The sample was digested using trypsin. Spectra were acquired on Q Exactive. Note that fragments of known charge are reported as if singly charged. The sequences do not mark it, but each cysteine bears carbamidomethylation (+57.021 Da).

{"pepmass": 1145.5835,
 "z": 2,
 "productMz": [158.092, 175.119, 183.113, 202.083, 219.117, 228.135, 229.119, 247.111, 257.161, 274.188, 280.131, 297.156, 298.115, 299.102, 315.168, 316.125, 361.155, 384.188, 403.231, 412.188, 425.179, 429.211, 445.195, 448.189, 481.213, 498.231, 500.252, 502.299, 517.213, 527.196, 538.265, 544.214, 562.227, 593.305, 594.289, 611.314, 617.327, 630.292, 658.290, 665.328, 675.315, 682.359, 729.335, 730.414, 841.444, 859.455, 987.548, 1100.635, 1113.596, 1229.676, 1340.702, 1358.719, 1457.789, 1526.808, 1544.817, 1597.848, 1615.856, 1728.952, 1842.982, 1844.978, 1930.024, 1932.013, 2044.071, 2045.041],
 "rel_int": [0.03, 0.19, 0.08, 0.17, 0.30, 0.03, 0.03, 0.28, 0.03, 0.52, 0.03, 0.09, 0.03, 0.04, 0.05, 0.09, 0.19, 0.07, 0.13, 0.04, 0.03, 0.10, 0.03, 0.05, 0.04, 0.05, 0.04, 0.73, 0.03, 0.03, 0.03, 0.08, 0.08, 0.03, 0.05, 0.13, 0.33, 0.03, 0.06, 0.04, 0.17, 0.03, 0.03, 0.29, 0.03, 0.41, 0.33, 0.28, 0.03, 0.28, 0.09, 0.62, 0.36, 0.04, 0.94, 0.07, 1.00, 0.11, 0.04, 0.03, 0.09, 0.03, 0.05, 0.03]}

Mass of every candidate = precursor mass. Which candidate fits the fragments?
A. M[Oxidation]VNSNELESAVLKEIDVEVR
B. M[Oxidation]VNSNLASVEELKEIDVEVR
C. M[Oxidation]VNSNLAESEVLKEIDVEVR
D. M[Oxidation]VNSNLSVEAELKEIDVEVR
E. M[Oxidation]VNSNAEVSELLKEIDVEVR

The answer is M[Oxidation]VNSNLASVEELKEIDVEVR, option B. Matched b and y ions by option: 17 for A, 23 for B, 20 for C, 20 for D and 17 for E.

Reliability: confident, 99%
Ion assignments: 1615.856 [y14]; 1544.817 [y13]; 502.299 [y4]; 1358.719 [y11]; 274.188 [y2]; 859.455 [y7]; 1457.789 [y12]; 987.548 [y8]; 617.327 [y5]; 219.117 [a2]; 730.414 [y6]; 1229.676 [y10]; 247.111 [b2]; 1100.635 [y9]; 175.119 [y1]; 361.155 [b3]; 675.315 [b6]; 202.083 [internal NS]; 403.231 [y3]; 611.314 [b6-CH4SO]; 1728.952 [y15]; 429.211 [internal NSNL]; 316.125 [internal NSN]; 1930.024 [y17]; 1340.702 [y11-H2O]; 297.156 [b3-CH4SO]; 562.227 [b5]; 544.214 [b5-H2O]; 183.113 [b2-CH4SO]; 1597.848 [y14-H2O]; 384.188 [b4-CH4SO]; 658.290 [b6-NH3]; 448.189 [b4]; 315.168 [internal SNL]; 498.231 [b5-CH4SO]; 2044.071 [y18]; 1842.982 [y16]; 1526.808 [y13-H2O]; 229.119 [internal VE]; 841.444 [y7-H2O]; 228.135 [internal NL]; 257.161 [y2-NH3]; 298.115 [internal NSN-H2O]; 158.092 [y1-NH3]; 445.195 [internal SVEE]